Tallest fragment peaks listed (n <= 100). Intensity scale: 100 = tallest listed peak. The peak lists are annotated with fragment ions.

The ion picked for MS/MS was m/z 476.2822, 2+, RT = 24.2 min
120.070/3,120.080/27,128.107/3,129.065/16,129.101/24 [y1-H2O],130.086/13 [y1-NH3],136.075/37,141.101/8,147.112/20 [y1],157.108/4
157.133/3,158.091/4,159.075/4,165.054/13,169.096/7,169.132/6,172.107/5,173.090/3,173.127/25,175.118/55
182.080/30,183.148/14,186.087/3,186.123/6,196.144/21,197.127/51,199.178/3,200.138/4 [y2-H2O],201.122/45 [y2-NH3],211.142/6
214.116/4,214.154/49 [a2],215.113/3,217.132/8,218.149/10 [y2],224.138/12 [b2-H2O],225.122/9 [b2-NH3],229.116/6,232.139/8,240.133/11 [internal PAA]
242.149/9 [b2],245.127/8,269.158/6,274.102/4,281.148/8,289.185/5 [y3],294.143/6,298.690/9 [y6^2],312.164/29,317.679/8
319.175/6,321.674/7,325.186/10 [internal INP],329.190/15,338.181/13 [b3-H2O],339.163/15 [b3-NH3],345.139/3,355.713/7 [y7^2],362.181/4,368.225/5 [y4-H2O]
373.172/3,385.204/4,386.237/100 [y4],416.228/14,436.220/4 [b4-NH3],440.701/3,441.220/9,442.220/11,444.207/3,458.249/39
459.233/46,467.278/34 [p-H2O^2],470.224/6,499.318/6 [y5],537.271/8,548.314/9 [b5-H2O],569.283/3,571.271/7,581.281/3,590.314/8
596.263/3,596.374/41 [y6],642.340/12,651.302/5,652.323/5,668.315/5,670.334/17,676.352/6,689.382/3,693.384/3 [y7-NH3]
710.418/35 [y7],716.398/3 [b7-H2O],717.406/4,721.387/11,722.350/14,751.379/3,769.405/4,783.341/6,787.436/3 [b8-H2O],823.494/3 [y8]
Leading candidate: QINPIPAAK (good)
Modified residues: none; Calculated monoisotopic mass: 950.5549 Da; Precursor mass error: -5.3 ppm; Explained intensity: 40%; Bond coverage: 8 of 8; From protein: AP complex subunit beta (apb-1, Q9N4F3); Protein positions: 588-596; Organism: Caenorhabditis elegans; Measured neutral mass: 950.550 Da; Order taken from the database: none

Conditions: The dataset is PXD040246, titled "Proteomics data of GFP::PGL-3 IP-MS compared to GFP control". This sample is of Caenorhabditis elegans origin. Experimental condition: material: embryos; treatment: heat stress (26 °C); extract: GFP-Trap immunoprecipitation. Protease for the digest: trypsin. Spectra from Orbitrap Exploris 480, fragmentation method HCD.